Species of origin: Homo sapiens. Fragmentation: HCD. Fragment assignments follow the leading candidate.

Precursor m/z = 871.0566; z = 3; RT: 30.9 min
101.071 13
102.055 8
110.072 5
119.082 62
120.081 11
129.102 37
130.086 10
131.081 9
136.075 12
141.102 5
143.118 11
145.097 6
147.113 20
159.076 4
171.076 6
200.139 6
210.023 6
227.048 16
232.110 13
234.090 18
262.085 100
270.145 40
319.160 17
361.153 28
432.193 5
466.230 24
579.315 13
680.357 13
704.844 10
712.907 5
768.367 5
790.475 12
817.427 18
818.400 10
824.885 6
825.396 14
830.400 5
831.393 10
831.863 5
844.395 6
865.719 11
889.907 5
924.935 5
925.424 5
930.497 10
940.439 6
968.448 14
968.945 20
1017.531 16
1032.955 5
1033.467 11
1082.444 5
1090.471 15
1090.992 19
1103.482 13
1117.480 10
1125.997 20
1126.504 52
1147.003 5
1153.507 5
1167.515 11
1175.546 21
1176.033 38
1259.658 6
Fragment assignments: y5 (579.32) | y8 (930.50) | y16++ (924.94) | y17++ (968.45) | y20++ (1126.00) | y21++ (1175.55) | b2 (262.09) | b3 (361.15) | b4 (432.19) | b19++ (1090.47) | y20-NH3++ (1117.48) | a2 (234.09) | imm(E) (102.06) | imm(H) (110.07) | imm(F) (120.08) | y17++ isotope (968.95) | y20++ isotope (1126.50)
Putative IDs:
1. TC[+57.0215]VADESAEN[+0.9840]C[+57.0215]DKSLHTLFGDKL - 90%
PTMs: carbamidomethylation on C2, deamidation on N10 and carbamidomethylation on C11 | Chemical formula: C108H171N29O42S2 | Precursor mass error: -3.8 ppm | Taxon: Homo sapiens | Precursor neutral mass: 2610.148 Da